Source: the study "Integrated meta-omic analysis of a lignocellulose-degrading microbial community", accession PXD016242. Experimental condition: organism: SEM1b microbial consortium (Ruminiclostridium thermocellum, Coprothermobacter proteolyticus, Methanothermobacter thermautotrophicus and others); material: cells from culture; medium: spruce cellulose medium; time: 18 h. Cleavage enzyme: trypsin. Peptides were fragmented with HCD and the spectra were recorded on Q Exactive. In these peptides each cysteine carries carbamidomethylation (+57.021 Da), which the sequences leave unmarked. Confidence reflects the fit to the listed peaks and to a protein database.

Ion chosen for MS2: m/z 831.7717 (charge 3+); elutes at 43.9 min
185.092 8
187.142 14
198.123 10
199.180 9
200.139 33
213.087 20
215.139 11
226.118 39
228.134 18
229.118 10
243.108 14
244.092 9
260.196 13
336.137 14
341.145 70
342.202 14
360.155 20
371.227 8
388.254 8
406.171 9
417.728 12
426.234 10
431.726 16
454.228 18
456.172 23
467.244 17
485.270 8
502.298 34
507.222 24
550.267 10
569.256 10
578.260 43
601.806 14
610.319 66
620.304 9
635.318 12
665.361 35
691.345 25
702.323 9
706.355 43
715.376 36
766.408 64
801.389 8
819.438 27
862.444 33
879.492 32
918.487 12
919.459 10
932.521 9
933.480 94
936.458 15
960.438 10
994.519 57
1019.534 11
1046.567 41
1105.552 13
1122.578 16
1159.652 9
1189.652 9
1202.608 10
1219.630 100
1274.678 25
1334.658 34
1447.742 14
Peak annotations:
- 260.196: y(2) +IK
- 388.254: y(3) +Q
- 502.298: y(4) +N
- 665.361: y(5) +Y
- 766.408: y(6) +T
- 879.492: y(7) +I
- 994.519: y(8) +D
- 1122.578: y(9) +Q
- 1219.630: y(10) +P
- 610.319: y(10)++
- 1334.658: y(11) +D
- 1447.742: y(12) +I
- 228.134: b(2) +NI
- 715.376: b(6)
- 862.444: b(7) +F
- 431.726: b(7)++
- 933.480: b(8) +A
- 467.244: b(8)++
- 1046.567: b(9) +I
- 1159.652: b(10) +I
- 1274.678: b(11) +D
- 371.227: y(3)-NH3
- 485.270: y(4)-NH3
- 1105.552: y(9)-NH3
- 1202.608: y(10)-NH3
- 601.806: y(10)-NH3++
- 200.139: a(2)
- 185.092: internal PD-CO
- 187.142: internal IT-CO
- 198.123: internal PQ-CO
- 213.087: internal PD
- 215.139: internal IT
- 226.118: internal PQ
- 229.118: internal ID
- 243.108: internal NQ
- 244.092: internal QD
- 341.145: internal DPQ
- 342.202: internal IID
- 360.155: internal PDF
- 406.171: internal YNQ
- 454.228: internal IDPQ
- 456.172: internal DPQD
- 507.222: internal PDFF
- 578.260: internal PDFFA
- 691.345: internal PDFFAI
Candidate peptides:
- NIKPDFFAIIDPQDITYNQIK - 99%
PTMs: none
Calculated monoisotopic mass: 2492.2951 Da
Share of listed intensity explained: 83%
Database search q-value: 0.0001
Observed mass: 2492.293 Da
Residues the ladder does not order: N1-I2, K3-F6, I20-K21